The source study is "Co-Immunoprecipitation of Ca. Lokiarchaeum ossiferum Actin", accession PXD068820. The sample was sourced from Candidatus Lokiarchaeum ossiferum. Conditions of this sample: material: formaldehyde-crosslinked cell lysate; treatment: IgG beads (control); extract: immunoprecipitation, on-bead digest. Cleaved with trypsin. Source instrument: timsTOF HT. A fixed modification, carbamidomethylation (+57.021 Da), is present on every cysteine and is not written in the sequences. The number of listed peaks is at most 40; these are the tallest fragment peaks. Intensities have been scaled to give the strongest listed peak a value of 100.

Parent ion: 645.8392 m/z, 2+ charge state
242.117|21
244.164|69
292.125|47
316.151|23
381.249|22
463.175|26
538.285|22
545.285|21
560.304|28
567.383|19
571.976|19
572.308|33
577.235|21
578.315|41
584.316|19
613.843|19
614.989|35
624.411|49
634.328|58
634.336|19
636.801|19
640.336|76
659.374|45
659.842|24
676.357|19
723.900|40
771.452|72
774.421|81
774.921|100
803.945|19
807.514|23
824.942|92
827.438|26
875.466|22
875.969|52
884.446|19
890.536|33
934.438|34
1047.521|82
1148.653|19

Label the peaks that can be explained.
244.164 y2; 292.125 b3; 316.151 int SEV; 381.249 int GPLI; 567.383 y5; 572.308 y11++; 613.843 precursor-CH4SO++; 624.411 y6; 771.452 y7; 934.438 b9; 1047.521 b10

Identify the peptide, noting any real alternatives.
FGSEVM[+15.9949]GPLIPK
Match confidence: confident
Close rivals: n/a